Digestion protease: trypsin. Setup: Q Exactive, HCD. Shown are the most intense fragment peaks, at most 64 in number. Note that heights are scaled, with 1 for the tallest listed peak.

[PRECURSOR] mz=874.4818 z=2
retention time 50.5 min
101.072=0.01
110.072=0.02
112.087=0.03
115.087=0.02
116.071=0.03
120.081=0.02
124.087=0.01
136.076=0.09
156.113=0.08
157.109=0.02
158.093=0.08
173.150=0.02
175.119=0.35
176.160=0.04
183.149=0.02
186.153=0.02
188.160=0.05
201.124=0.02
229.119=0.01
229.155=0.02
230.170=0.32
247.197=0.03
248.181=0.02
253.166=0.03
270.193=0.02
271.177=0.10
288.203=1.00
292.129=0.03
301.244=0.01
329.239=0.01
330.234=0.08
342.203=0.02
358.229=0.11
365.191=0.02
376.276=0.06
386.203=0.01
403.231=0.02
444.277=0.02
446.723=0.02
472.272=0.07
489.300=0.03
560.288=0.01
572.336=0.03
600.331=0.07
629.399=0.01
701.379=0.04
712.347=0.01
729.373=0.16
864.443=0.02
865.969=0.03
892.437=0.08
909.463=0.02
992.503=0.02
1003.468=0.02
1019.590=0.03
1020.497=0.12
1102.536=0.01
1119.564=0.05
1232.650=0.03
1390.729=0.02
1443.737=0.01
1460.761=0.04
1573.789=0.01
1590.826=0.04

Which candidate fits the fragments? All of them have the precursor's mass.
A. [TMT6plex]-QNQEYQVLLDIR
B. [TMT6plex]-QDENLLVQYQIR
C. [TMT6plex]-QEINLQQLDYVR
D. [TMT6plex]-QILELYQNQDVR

A

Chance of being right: 99%
Assigned peaks: 101.07 -> imm(Q), 112.09 -> imm(R-17), 136.08 -> imm(Y), 157.11 -> y1-18, 158.09 -> y1-17, 175.12 -> y1, 201.12 -> internal-LD-28, 229.12 -> internal-LD, 230.17 -> cleaved tag, 270.19 -> y2-18, 271.18 -> y2-17, 288.20 -> y2, 292.13 -> internal-YQ, 330.23 -> a1, 342.20 -> internal-LLD, 358.23 -> b1, 386.20 -> y3-17, 403.23 -> y3, 444.28 -> a2, 472.27 -> b2, 572.34 -> a3, 600.33 -> b3, 629.40 -> y5, 701.38 -> a4, 712.35 -> b4-17, 729.37 -> b4, 864.44 -> a5, 865.97 -> p-17^2+, 892.44 -> b5, 992.50 -> a6, 1003.47 -> b6-17, 1019.59 -> y8, 1020.50 -> b6, 1102.54 -> b7-17, 1119.56 -> b7, 1232.65 -> b8, 1390.73 -> y11, 1443.74 -> b10-17, 1460.76 -> b10